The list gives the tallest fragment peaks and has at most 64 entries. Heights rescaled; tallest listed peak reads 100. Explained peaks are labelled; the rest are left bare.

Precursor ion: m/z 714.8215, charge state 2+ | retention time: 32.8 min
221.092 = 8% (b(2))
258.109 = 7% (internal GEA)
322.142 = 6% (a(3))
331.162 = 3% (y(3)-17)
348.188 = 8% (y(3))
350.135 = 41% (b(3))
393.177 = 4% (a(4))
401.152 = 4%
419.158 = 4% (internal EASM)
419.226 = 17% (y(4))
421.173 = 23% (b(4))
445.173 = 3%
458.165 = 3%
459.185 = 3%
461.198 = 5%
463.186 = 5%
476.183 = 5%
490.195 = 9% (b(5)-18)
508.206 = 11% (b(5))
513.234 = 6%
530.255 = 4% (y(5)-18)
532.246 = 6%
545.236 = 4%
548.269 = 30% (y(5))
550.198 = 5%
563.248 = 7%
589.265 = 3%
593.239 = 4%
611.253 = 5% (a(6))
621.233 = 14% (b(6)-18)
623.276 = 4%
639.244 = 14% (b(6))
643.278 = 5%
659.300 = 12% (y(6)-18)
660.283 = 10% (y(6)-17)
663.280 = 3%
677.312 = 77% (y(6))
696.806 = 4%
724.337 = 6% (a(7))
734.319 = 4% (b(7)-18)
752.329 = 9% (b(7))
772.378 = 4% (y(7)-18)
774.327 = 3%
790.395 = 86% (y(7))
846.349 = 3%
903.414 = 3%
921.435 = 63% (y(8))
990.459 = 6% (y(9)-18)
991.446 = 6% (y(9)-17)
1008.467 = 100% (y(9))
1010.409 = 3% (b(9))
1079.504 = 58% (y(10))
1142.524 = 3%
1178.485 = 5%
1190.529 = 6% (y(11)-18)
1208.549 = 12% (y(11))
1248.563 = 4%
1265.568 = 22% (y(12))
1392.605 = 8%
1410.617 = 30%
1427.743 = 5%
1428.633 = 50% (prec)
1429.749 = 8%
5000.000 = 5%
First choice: YGEASMIEEANSK [secure]
Molecular formula: C59H93N15O24S
Theoretical neutral mass: 1427.6239 Da
Bond coverage: 10 of 12
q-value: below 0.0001
Observed mass: 1427.628 Da
Residues the ladder does not order: N11-K13

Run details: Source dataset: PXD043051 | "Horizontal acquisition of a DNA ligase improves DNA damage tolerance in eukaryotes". The sample was obtained from Adineta vaga. Recorded for this sample: material: whole animal soluble protein extract. Peptides were generated by digestion with trypsin. Data were collected on timsTOF Pro.